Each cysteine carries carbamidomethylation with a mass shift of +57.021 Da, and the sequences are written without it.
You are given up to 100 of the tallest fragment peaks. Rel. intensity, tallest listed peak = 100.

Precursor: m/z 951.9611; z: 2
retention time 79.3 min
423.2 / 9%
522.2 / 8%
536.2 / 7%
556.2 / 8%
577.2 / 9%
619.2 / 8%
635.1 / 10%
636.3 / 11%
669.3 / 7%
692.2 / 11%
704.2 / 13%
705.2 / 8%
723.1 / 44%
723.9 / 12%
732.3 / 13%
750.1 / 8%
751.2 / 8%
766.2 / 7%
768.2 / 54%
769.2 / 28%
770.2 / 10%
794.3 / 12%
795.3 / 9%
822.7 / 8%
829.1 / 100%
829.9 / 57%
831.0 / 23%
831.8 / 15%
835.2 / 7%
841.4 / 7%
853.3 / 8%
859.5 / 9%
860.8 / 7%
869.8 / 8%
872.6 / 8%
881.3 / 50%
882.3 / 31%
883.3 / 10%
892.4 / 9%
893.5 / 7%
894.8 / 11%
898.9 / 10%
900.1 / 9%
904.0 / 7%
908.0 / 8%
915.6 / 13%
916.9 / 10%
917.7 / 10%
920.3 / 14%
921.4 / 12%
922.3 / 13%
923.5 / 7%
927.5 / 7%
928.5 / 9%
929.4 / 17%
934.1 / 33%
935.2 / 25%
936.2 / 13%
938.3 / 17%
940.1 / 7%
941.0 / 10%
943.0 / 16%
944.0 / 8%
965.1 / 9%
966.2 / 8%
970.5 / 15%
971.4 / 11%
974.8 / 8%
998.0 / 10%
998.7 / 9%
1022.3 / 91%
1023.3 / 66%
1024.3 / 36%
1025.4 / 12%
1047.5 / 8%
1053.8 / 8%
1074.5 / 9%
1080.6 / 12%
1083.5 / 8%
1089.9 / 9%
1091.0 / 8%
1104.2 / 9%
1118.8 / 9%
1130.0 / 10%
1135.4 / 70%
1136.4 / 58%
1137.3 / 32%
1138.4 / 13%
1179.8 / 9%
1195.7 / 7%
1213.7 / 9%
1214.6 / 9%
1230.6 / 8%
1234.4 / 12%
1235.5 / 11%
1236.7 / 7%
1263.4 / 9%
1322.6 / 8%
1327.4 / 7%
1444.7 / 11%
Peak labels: 556.2 = b5, 577.2 = y5, 669.3 = b6, 723.1 = y13²⁺, 750.1 = b7-H2O, 768.2 = b7, 769.2 = b7 iso1, 829.1 = y15²⁺, 853.3 = a8, 881.3 = b8, 882.3 = b8 iso1, 943.0 = precursor-H2O²⁺, 1022.3 = y9, 1023.3 = y9 iso1, 1135.4 = y10, 1136.4 = y10 iso1, 1234.4 = y11, 1235.5 = y11 iso1, 1444.7 = y13
ID: DMPDPLVLPGCMPLYGK
How sure: confident
Monoisotopic mass: 1901.9089 Da | Precursor error: -0.7 ppm | Intensity explained: 42% | Cleavages seen: 7 of 16 | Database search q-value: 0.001 | Order taken from the database: D1-M2, P3-D4, P9-M12, P13-K17

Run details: The peptides result from digestion with trypsin. Fragmentation | CID. Fragment tolerance: 0.5 m/z.